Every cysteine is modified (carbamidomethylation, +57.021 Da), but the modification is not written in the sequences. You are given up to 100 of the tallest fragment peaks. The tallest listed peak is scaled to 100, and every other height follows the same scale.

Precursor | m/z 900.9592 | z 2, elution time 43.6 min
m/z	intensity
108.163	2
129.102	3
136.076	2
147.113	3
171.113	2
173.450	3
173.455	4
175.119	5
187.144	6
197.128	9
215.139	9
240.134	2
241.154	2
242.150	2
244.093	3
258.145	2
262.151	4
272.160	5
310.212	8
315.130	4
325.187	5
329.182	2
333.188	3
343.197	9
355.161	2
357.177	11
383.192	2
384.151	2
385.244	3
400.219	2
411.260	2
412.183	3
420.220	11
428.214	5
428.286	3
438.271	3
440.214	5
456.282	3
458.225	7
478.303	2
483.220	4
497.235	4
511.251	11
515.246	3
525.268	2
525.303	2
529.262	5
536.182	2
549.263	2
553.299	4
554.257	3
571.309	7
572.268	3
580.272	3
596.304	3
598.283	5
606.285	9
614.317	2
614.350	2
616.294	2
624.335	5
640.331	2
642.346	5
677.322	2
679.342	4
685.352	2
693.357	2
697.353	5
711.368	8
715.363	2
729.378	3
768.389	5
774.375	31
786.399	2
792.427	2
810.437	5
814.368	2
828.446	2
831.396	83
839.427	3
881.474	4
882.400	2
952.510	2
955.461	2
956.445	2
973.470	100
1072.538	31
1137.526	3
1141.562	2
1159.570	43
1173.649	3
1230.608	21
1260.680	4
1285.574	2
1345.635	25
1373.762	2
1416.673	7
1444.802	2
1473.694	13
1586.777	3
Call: ITLGADASVAAGPAGESASR, probability 99%
Modified residues: none | Formula: C74H125N23O29 | Calculated mass: 1799.9014 Da | Precursor mass error: +1.4 ppm | Explained intensity: 78% | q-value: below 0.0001 | Protein: SYLF family lipoprotein (SMUL_1126, A0AA86AMA1) | Residues: 128-147 | Species: Sulfurospirillum multivorans | Stretches of unproven order: I1-T2
Fragment ions:
171.113,internal-LG
175.119,y1
187.144,a2
197.128,b2-H2O
215.139,b2
240.134,internal-ASV-H2O
242.150,internal-LGA
244.093,internal-GAD
258.145,internal-ASV
262.151,y2
272.160,internal-TLG
310.212,b3-H2O
315.130,internal-GADA
329.182,internal-ASVA
333.188,y3
343.197,internal-TLGA
355.161,internal-PAGE
357.177,internal-LGAD
385.244,b4
420.220,y4
428.286,a5
438.271,b5-H2O
456.282,b5
549.263,y5
553.299,b6-H2O
571.309,b6
606.285,y6
614.350,a7
624.335,b7-H2O
642.346,b7
677.322,y7
711.368,b8-H2O
729.378,b8
774.375,y8
810.437,b9-H2O
814.368,y9-NH3
828.446,b9
831.396,y9
881.474,b10-H2O
952.510,b11-H2O
955.461,y11-H2O
956.445,y11-NH3
973.470,y11
1072.538,y12
1141.562,y13-H2O
1159.570,y13
1230.608,y14
1345.635,y15
1416.673,y16
1473.694,y17
1586.777,y18

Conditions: Species listed for the study: Sulfurospirillum multivorans and Sulfurospirillum cavolei NBRC 109482. Sample conditions: material: cells; extract: crude extract, short SDS gel cleanup. Cleaved with trypsin. Instrument: Orbitrap Fusion, HCD.